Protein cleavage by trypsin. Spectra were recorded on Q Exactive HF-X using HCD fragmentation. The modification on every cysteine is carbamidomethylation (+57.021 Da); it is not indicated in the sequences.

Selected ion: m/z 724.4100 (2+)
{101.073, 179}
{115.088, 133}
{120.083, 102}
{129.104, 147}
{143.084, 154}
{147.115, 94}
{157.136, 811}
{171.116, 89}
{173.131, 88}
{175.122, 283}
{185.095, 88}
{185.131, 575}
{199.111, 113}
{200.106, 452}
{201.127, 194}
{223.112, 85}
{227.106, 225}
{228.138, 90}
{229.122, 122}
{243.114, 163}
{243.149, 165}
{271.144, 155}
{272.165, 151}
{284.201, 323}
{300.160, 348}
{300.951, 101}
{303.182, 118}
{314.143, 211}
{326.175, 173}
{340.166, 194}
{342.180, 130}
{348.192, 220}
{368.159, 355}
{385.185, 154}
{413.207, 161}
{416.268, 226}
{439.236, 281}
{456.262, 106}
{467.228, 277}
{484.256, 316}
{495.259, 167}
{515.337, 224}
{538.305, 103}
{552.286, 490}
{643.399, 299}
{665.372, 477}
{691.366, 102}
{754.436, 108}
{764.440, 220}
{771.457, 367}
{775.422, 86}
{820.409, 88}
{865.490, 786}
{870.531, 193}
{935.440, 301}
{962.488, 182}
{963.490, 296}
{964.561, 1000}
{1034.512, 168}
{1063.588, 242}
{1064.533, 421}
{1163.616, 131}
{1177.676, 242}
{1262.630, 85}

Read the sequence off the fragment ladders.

Precursor record: m/z 724.4100 | charge 2+ | neutral mass 1446.805 Da.

From the C-terminus, the y series, with water plus one proton (19.018) as its origin:
y1 147.115: +128.097 = K
y3 348.192: +201.077 = maybe N + S; order not shown
y4 495.259: +147.067 = F
y5 552.286: +57.027 = G
y6 665.372: +113.086 = L/I
y7 764.440: +99.068 = V
y8 865.490: +101.050 = T
y9 964.561: +99.071 = V
y11 1177.676: +213.115 = maybe G + R, or N + V; order not shown
Subtract the last y ion from the whole peptide (MH+): 270.14 = maybe N + R; order not shown

We read the b series from the N-terminus, starting from a proton (1.007):
b2 143.084: +142.077 = a gap consistent with A + A
b3 200.106: +57.022 = G
b4 271.144: +71.038 = A
b5 385.185: +114.041 = N
b6 484.256: +99.071 = V

Partial sequence: [142.077 Da]GANVVTVLGF[201.077 Da]K. L is written for L/I.

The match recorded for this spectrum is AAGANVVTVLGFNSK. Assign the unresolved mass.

142.077 Da is AA, whose residues add up to 142.074.
201.077 Da is NS, whose residues add up to 201.075.
Peptide mass: 1446.783 Da (calculated).

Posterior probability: 99%
Peak identities:
ion	m/z
a2	115.088
Imm-F	120.083
y1-H2O	129.104
b2	143.084
y1	147.115
b3	200.106
internal GAN	243.114
a4	243.149
b4	271.144
internal GANV	342.180
y3	348.192
b5-NH3	368.159
b5	385.185
a6	456.262
b6-NH3	467.228
b6	484.256
y4	495.259
y5	552.286
y6	665.372
y7	764.440
y8	865.490
y9	964.561
y11	1177.676
Probably mixed in: AIDLVDEACATIR/2 at m/z 723.87, with y1 175.122, b2 185.131, b3 300.160, y6 691.366, y7 820.409, y8 935.440, y9 1034.512, y11 1262.630